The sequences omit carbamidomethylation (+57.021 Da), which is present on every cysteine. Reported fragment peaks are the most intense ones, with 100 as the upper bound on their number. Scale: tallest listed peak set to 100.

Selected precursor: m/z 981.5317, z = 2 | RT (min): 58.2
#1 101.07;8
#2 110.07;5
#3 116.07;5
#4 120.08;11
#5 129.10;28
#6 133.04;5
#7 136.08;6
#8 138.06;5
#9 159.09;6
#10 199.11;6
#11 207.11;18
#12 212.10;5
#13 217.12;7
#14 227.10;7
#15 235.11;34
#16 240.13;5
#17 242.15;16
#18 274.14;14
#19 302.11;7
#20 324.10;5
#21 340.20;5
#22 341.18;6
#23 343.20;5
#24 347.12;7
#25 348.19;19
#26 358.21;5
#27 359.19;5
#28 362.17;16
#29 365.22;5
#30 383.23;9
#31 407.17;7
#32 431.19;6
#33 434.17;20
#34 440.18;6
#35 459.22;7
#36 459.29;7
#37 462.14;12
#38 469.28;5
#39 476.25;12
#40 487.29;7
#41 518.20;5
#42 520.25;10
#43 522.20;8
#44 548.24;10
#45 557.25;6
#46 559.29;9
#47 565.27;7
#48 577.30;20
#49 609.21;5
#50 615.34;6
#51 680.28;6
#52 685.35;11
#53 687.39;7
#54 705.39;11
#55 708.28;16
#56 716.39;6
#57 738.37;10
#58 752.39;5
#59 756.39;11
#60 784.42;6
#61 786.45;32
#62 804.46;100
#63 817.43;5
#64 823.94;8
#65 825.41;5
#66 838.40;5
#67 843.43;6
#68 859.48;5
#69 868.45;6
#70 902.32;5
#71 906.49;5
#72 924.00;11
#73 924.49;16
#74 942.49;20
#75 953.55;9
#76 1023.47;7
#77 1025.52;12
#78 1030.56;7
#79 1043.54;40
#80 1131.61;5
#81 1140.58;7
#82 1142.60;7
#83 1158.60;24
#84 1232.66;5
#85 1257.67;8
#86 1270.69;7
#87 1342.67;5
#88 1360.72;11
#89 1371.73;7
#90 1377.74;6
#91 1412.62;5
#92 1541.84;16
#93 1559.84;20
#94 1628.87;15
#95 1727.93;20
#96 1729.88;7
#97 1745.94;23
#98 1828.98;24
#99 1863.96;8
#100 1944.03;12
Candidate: SFLQTKVPETTQKASVTP, very high, 99%
Modified residues: none
Elemental formula: C87H144N22O29
Theoretical neutral mass: 1961.0470 Da
Precursor mass error: +1.0 ppm
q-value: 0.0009
Source protein: GTP:AMP phosphotransferase AK3, mitochondrial (Ak3, Q9WTP7)
Protein positions: 210-227
Organism: Mus musculus
Observed mass: 1961.049 Da
Ions assigned: 101.07 Q immonium; 116.07 y1+; 120.08 F immonium; 199.11 y2-H2O+; 207.11 a2+; 217.12 y2+; 227.10 internal PE; 235.11 b2+; 242.15 internal LQ; 340.20 internal QTK-H2O; 343.20 internal LQT; 348.19 b3+; 358.21 internal QTK; 359.19 internal ASVT; 459.22 b4-NH3+; 476.25 b4+; 557.25 internal PETTQ; 559.29 b5-H2O+; 577.30 b5+; 685.35 internal PETTQK; 687.39 b6-H2O+; 705.39 b6+; 786.45 b7-H2O+; 804.46 b7+; 823.94 b15++; 924.00 b17++; 1030.56 b9+; 1043.54 y10-H2O+; 1131.61 b10+; 1140.58 y11-H2O+; 1158.60 y11+; 1232.66 b11+; 1257.67 y12+; 1360.72 b12+; 1541.84 b14-H2O+; 1559.84 b14+; 1628.87 b15-H2O+; 1745.94 b16+; 1828.98 b17-H2O+

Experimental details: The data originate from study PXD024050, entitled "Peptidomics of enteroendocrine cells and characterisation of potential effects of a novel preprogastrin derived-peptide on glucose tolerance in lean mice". Organism(s): Mus musculus. A protease was not used on the sample before the peptides were measured. Spectra from Q Exactive.